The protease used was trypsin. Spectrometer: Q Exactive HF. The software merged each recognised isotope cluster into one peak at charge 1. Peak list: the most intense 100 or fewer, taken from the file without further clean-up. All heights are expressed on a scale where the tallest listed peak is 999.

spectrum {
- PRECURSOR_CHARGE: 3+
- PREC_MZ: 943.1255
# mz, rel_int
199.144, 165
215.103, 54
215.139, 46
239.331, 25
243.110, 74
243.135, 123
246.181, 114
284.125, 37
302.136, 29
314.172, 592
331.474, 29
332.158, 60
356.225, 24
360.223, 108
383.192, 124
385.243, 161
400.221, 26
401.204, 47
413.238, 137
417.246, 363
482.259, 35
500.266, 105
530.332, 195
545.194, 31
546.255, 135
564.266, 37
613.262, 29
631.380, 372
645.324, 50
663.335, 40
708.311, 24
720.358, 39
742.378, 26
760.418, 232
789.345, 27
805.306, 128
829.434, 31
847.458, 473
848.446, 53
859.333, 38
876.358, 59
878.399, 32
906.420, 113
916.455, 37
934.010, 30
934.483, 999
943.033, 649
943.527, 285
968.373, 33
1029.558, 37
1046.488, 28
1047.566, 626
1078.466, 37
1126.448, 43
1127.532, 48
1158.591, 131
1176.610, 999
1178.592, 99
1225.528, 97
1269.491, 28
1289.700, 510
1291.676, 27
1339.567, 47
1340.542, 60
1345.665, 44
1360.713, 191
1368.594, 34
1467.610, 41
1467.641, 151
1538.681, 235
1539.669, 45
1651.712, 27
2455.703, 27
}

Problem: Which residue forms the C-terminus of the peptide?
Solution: K, that is, lysine.

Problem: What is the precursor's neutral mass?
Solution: Neutral mass: 2826.355 Da; formula: (m/z − 1.00728) × 3.

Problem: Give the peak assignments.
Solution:
mz,ion
246.181,y2
360.223,y3
417.246,y4
530.332,y5
631.380,y6
760.418,y7
847.458,y8
934.483,y9
1047.566,y10
1176.610,y11
1289.700,y12
1360.713,y13
199.144,b2
314.172,b3
413.238,b4
500.266,b5
663.335,b6
720.358,b7
906.420,b9
1078.466,b11
1225.528,b12
1339.567,b13
1467.641,b14
1538.681,b15
400.221,y4-NH3
829.434,y8-H2O
1029.558,y10-H2O
1158.591,y11-H2O
482.259,b5-H2O
645.324,b6-H2O
385.243,a4
215.103,internal VD
215.139,internal TL
243.110,internal NQ
243.135,internal IE
284.125,internal DVS-H2O
302.136,internal DVS
401.204,internal VDVS

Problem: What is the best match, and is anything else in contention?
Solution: VVDVSYGGEN[Deamidated]GFNQAIELSSETLGNVK (95%)

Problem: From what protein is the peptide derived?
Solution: eRF1/Pelota-like N-terminal domain-containing protein (VDGE_05953, A0A444RZB7), residues 254 to 280; it is shared, with other genes numbering 1.